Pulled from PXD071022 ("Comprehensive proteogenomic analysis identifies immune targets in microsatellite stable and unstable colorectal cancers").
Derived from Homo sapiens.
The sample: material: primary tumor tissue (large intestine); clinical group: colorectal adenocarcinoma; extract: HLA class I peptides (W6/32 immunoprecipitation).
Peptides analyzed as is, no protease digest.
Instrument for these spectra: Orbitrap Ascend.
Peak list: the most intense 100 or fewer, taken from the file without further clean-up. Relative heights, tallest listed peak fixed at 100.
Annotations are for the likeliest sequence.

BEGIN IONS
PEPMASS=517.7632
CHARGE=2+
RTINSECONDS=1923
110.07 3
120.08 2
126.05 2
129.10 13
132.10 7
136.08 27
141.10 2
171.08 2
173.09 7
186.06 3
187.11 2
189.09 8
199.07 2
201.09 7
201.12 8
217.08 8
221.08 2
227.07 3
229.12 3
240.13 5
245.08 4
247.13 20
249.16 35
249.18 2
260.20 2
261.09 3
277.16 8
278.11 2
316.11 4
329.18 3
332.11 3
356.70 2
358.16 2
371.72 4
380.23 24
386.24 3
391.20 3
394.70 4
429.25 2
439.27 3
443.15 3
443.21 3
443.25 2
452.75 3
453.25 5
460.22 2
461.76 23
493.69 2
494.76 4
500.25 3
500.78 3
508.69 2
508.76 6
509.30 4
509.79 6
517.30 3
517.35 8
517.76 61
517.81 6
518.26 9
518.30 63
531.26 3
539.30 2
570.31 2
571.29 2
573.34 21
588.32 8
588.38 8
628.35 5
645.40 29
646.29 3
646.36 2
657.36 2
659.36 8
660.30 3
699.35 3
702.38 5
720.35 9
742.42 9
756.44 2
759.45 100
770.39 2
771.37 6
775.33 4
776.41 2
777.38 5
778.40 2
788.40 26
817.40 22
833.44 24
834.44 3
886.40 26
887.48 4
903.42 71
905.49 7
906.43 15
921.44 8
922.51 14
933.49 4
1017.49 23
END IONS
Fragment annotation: 132.10: y1; 247.13: y2; 777.38: y7; 906.43: y8; 386.24: b3; 588.32: b5; 659.36: b6; 788.40: b7; 394.70: b7++; 903.42: b8; 229.12: y2-H2O; 358.16: y3-H2O; 240.13: b2-H2O; 439.27: b4-H2O; 570.31: b5-H2O; 571.29: b5-NH3; 770.39: b7-H2O; 771.37: b7-NH3; 886.40: b8-NH3; 443.21: b8-H2O++; 508.76: p-H2O++; 517.76: p++; 316.11: internal AED; 329.18: internal EKA; 460.22: internal EKAM; 518.26: p++ isotope
Match: KEKAMAEDL - 99%
Elemental formula: C43H75N11O16S; Calculated mass: 1033.5114 Da; Bond coverage: 7 of 8; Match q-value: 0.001; From protein: RNA polymerase-associated protein RTF1 homolog (RTF1, Q92541); Organism: Homo sapiens; Stretches of unproven order: A4-M5
Likely co-fragmented peptide: LYNGATRKL, 2+, precursor 518.30. Ions: 260.20: y2; 277.16: b2; 391.20: b3; 517.35: y4; 588.38: y5; 645.40: y6; 759.45: y7; 776.41: b7; 922.51: y8